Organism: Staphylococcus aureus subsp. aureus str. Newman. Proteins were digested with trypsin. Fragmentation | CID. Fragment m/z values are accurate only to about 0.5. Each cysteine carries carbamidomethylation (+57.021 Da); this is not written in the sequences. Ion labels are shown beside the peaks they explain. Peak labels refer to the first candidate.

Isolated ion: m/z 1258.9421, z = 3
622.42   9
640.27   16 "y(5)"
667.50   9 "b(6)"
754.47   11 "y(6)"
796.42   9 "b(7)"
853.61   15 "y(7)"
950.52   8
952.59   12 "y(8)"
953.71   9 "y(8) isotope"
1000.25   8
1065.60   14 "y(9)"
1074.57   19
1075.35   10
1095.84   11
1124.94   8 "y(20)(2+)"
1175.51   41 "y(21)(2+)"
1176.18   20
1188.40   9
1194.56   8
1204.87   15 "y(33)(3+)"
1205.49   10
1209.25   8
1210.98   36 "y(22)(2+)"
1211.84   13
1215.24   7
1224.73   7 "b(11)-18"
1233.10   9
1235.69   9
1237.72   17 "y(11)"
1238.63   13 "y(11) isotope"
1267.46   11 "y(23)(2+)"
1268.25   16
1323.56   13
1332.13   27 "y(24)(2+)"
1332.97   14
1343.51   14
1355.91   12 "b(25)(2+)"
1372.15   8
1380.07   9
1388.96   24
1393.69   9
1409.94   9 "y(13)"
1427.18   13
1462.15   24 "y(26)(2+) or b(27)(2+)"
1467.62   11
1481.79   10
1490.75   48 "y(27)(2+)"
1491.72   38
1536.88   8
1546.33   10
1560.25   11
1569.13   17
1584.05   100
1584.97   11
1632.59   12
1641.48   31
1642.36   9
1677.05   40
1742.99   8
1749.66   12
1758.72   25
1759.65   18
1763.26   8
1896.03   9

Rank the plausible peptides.
YPYADGEGFIEIATTR(+10)PETMLGDTAIVVNPNDER(+10)
Estimated confidence: 99%